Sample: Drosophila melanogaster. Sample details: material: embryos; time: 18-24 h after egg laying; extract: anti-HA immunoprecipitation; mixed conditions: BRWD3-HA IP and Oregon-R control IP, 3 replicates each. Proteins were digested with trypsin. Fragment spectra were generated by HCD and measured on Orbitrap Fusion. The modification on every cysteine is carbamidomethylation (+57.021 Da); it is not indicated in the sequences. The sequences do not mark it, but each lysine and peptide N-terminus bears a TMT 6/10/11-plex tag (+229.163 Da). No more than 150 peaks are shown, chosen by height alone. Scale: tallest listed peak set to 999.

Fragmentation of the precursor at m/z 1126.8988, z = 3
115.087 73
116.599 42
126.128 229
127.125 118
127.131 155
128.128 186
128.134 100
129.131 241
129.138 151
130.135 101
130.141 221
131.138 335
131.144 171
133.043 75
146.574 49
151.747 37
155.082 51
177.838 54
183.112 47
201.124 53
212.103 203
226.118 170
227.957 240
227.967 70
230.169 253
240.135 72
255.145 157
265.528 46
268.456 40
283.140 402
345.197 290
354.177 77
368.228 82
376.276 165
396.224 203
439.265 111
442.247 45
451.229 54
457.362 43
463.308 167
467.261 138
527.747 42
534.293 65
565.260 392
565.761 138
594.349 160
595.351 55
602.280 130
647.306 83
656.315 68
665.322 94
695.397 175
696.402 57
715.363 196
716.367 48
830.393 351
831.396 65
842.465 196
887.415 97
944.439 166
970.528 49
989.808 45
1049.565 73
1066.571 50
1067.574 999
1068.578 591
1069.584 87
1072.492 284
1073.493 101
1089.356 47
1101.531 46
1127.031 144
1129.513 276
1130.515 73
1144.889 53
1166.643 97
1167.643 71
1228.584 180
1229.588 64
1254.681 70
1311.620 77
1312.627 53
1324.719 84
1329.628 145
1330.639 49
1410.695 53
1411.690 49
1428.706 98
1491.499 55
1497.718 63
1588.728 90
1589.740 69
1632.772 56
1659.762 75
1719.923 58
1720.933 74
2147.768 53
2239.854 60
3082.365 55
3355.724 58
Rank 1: DPCIDGGQGVTVCAPGGAIASVPQFTMSK
Est. probability: 99%
Other contenders: -
Modifications: only the fixed ones; Calculated mass: 3377.6824 Da; Error: -2.3 ppm; Matched intensity: 77%; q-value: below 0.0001; Protein match: Tripeptidyl-peptidase 2 (TppII, Q9V6K1); Protein positions: 513-541; Residues the ladder does not order: P15-I19, A20-S21
Matched peaks: {"376.276": "y1", "463.308": "y2", "594.349": "y3", "695.397": "y4", "842.465": "y5", "970.528": "y6", "1067.574": "y7", "534.293": "y7++", "1166.643": "y8", "1324.719": "y10", "1719.923": "y15", "345.197": "b1", "442.247": "b2", "602.280": "b3", "715.363": "b4", "830.393": "b5", "887.415": "b6", "944.439": "b7", "1072.492": "b8", "1129.513": "b9", "1228.584": "b10", "1329.628": "b11", "1428.706": "b12", "1588.728": "b13", "1659.762": "b14", "1049.565": "y7-H2O", "1311.620": "b11-H2O", "1410.695": "b12-H2O", "155.082": "int(PG)", "183.112": "int(VT-H2O)", "201.124": "int(VT)", "212.103": "int(PGG)", "226.118": "int(PQ)", "283.140": "int(APGG)", "396.224": "int(PGGAI)", "467.261": "int(PGGAIA)", "133.043": "immonium C(cam)", "230.169": "tag ion", "126.128": "reporter", "127.125": "reporter", "127.131": "reporter", "128.128": "reporter", "128.134": "reporter", "129.131": "reporter", "129.138": "reporter", "130.135": "reporter", "130.141": "reporter", "131.138": "reporter", "131.144": "reporter", "595.351": "y3 13C", "696.402": "y4 13C", "716.367": "b4 13C", "831.396": "b5 13C", "1068.578": "y7 13C", "1069.584": "y7 13C2", "1073.493": "b8 13C", "1130.515": "b9 13C", "1167.643": "y8 13C", "1229.588": "b10 13C", "1312.627": "b11-H2O 13C", "1330.639": "b11 13C", "1411.690": "b12-H2O 13C", "1589.740": "b13 13C", "1720.933": "y15 13C"}